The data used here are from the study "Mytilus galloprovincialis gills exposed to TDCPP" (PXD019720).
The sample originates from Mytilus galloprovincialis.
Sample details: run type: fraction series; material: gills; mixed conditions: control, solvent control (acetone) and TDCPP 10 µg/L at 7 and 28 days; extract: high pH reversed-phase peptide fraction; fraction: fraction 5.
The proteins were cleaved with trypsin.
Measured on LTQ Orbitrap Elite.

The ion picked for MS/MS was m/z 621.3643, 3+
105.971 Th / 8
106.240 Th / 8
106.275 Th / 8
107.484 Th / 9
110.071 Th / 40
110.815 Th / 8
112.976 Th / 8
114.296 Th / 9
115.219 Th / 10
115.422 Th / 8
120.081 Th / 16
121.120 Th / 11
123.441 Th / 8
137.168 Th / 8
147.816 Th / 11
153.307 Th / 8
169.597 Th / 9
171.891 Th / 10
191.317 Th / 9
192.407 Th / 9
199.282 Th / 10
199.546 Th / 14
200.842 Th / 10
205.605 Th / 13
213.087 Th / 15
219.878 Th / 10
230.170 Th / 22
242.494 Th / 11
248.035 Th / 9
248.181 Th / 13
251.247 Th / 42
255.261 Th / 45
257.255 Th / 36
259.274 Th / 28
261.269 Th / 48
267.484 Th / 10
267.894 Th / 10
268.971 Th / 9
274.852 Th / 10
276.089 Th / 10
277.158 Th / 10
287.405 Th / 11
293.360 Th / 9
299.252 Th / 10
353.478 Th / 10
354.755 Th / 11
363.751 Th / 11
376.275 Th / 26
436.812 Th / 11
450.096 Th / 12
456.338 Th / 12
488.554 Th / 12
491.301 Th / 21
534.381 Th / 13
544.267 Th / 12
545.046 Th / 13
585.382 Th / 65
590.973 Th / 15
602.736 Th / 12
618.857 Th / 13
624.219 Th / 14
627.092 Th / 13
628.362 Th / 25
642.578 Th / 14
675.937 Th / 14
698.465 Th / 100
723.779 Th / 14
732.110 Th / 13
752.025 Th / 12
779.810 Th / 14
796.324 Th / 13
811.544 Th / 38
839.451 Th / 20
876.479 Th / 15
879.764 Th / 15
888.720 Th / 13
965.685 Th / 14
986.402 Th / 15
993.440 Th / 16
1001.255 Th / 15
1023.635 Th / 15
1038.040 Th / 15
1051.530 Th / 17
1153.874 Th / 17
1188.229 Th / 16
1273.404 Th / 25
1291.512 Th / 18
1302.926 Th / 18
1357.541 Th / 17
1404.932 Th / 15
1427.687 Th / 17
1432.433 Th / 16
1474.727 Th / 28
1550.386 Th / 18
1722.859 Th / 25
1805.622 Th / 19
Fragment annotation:
y1+ +K[+229.1629]: 376.275
y2+ +D: 491.301
y3+ +H: 628.362
y5+ +PN: 839.451
y7+ +PD: 1051.530
b2+ +[+229.1629]-LL: 456.338
b3+ +E: 585.382
b4+ +L: 698.465
b5+ +L: 811.544
b7+ +PD: 1023.635
H immonium: 110.071
cleaved tag: 230.170
Call: [+229.1629]-LLELLPDPNHDK[+229.1629], probability 0.99
Mods: a TMT 6/10/11-plex tag on the N-terminus and a TMT 6/10/11-plex tag on K12; Precursor error: -0.2 ppm; Bond coverage: 8 of 11; Protein's organism: Mytilus galloprovincialis; Observed mass: 1861.071 Da